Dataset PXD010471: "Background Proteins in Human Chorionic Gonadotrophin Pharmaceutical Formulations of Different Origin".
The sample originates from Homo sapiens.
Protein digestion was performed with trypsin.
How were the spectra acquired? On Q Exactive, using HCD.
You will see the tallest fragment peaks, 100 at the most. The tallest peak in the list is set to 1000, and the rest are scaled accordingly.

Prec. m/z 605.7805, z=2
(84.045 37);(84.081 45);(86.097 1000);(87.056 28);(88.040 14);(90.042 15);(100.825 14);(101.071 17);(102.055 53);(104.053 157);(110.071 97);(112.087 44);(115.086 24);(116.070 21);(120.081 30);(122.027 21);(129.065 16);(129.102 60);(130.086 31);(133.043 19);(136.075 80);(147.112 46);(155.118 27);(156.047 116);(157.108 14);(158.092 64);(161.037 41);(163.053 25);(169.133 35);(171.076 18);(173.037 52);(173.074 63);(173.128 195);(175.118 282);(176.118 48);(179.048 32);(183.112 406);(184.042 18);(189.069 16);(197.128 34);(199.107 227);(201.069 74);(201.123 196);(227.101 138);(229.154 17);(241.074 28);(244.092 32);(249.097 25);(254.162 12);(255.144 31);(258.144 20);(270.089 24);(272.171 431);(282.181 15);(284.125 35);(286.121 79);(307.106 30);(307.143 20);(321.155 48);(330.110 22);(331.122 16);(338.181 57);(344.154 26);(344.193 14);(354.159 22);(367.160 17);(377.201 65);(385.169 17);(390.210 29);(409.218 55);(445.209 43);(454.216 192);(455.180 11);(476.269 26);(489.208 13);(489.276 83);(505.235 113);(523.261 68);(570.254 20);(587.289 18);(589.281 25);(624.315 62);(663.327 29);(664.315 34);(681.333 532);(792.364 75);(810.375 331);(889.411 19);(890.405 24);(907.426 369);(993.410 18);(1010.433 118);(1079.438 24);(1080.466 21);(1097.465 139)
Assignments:
y_1: 175.12
y_2: 338.18
y_3: 409.22
y_4: 523.26
y_6: 681.33
y_7: 810.38
y_8: 907.43
y_8(2+): 454.22
y_9: 1010.43
y_10: 1097.47
b_2: 201.12
y_1-H2O: 157.11
y_1-NH3: 158.09
y_2-NH3: 321.16
y_7-H2O: 792.36
y_8-H2O: 889.41
y_8-NH3: 890.41
y_8-H2O(2+): 445.21
y_9-NH3: 993.41
b_2-H2O: 183.11
b_3-H2O: 286.12
a_2: 173.13
int CP-CO: 173.07
int PE-CO: 199.11
int CP: 201.07
int PE: 227.10
int PEG: 284.13
int CPE: 330.11
int GTNA: 344.15
int PEGT: 385.17
int PEGTNA: 570.25
imm(E-H2O): 84.05
imm(L/I): 86.10
imm(N): 87.06
imm(E): 102.06
imm(R-NH3): 112.09
imm(Y): 136.08
Best candidate: ISCPEGTNAYR [99%]
Modified residues: none; Share of listed intensity explained: 68%; Bond coverage: 9 of 10; Observed mass: 1209.546 Da